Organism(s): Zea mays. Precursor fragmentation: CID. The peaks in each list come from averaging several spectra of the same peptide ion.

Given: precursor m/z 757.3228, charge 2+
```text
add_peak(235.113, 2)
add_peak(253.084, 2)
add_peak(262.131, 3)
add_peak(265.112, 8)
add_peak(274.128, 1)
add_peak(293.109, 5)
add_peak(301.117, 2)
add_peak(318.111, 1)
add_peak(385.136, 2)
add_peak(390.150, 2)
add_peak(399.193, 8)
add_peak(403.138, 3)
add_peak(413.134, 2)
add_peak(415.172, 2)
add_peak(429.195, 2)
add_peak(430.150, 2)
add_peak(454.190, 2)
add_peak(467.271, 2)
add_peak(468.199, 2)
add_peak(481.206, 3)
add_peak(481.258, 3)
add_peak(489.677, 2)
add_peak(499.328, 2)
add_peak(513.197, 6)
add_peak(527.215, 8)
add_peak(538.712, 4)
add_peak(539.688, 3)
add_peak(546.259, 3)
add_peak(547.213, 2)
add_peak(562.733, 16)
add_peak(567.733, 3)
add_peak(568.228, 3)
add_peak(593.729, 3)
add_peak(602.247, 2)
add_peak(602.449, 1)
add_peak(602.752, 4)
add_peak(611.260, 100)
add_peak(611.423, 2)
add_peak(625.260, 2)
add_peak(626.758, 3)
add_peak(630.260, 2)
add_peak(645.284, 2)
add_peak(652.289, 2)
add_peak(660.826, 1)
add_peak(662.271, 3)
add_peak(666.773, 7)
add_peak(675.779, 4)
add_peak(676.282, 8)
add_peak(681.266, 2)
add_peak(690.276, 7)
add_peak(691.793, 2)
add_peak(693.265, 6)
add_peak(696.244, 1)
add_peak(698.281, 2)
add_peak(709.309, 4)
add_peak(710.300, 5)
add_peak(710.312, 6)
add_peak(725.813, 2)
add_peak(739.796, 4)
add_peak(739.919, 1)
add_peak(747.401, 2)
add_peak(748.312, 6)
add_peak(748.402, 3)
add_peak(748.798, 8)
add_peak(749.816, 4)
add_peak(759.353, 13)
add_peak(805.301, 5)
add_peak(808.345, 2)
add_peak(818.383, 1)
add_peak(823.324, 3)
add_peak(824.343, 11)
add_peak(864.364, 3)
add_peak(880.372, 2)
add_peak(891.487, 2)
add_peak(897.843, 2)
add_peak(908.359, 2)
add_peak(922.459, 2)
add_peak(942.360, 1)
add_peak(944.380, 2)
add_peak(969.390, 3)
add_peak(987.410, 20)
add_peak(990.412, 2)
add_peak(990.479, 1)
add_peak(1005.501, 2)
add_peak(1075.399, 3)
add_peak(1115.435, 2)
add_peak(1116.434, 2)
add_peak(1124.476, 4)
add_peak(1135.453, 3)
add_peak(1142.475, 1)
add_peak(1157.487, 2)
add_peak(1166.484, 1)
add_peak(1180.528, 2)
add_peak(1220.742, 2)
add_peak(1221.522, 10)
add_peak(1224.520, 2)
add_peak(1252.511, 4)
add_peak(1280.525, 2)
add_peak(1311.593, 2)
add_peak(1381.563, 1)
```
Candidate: YEPHYDYFHDK
Certainty: 0.99
Modified residues: none; Formula: C72H88N16O21; Monoisotopic mass: 1512.6310 Da; Bond coverage: 9 of 10; Order not shown by the fragments: D10-K11
Interpreted peaks: 235.113 (int(PH)); 253.084 (int(HD)); 262.131 (y2); 265.112 (a2); 293.109 (b2); 399.193 (y3); 513.197 (int(PHYD)); 527.215 (b4); 546.259 (y4); 562.733 (y8++); 602.247 (y9-H2O++); 602.752 (y9-NH3++); 611.260 (y9++); 666.773 (y10-H2O++); 675.779 (y10++); 690.276 (b5); 709.309 (y5); 748.312 (precursor-H2O++); 748.798 (precursor-NH3++); 805.301 (b6); 823.324 (int(PHYDYF)); 824.343 (y6); 969.390 (y7-H2O); 987.410 (y7); 1115.435 (b8); 1116.434 (b8 iso1); 1124.476 (y8); 1221.522 (y9)